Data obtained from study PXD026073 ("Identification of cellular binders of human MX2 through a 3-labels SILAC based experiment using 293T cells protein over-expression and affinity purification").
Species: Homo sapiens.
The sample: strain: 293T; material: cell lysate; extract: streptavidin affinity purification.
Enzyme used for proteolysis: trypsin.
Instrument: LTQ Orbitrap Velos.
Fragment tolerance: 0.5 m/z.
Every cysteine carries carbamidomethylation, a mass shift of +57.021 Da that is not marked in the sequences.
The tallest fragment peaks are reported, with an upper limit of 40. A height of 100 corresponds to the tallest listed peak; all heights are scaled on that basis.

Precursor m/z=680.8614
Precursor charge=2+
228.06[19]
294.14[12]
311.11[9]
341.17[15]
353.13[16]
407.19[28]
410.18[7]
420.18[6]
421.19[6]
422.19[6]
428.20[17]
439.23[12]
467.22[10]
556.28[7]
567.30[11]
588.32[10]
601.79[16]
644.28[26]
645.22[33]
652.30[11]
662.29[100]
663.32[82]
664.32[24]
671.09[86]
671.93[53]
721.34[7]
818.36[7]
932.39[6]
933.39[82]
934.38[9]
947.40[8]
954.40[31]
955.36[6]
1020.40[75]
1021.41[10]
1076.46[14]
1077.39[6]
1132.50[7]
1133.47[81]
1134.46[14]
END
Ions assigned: 407.19 (y3 +PER(+6.02)) | 721.34 (y7) | 933.39 (y9 +PD) | 467.22 (y9(2+)) | 1020.40 (y10 +S) | 1133.47 (y11 +I) | 567.30 (y11(2+)) | 228.06 (b2 +VQ) | 341.17 (b3 +I) | 428.20 (b4 +S) | 954.40 (b10) | 818.36 (y8-H2O) | 410.18 (b4-H2O) | 934.38 (y9+i) | 955.36 (b10+i) | 1021.41 (y10+i) | 1134.46 (y11+i)
Best hit: VQISPDSGGLPER(+6.02) (prob. 85%); alternatively something unlisted (prob. 15%)
Modified residues: a heavy SILAC label on R13
Molecular formula: C51[13C]6H95N17O21
Calculated monoisotopic mass: 1359.7090 Da
Matched intensity: 44%
Bonds covered: 5 of 12
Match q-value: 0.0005
Taxon: Homo sapiens
Residues whose order the peaks leave open: V1-Q2, P5-D6, S7-L10, P11-R13